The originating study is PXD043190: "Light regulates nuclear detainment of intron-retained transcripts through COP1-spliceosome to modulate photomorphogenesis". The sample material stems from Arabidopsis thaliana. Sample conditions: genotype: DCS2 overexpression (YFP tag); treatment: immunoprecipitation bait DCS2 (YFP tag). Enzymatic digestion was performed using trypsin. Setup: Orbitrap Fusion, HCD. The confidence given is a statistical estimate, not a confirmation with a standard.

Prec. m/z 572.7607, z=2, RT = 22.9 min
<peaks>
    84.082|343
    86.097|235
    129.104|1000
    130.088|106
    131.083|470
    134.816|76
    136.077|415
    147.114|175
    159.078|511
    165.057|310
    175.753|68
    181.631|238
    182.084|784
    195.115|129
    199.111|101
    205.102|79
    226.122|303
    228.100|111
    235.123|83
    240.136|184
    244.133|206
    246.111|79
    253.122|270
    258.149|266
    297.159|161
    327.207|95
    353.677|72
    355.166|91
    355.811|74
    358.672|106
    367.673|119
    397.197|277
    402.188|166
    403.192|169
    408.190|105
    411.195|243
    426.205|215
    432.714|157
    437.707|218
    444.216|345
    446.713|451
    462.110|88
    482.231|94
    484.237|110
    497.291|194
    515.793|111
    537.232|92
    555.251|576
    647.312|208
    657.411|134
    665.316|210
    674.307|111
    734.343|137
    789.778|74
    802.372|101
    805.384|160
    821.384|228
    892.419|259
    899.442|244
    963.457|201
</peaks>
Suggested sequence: SASPHHGFAAY
Reliability: almost certain
PTMs: none | Elemental formula: C52H69N15O15 | Calculated monoisotopic mass: 1143.5098 Da | Share of listed intensity explained: 40% | Measured neutral mass: 1143.507 Da | Order not shown by the fragments: S1-A2, H6-G7
Assigned peaks: 131.083 (a2) | 136.077 (imm. Y) | 159.078 (b2) | 182.084 (y1) | 228.100 (b3-H2O) | 246.111 (b3) | 253.122 (y2) | 402.188 (b8-H2O²⁺) | 411.195 (b8²⁺) | 437.707 (b9-H2O²⁺) | 446.713 (b9²⁺) | 482.231 (b10²⁺) | 647.312 (internal PHHGFA) | 665.316 (y6) | 674.307 (b7) | 802.372 (y7) | 821.384 (b8) | 892.419 (b9) | 963.457 (b10)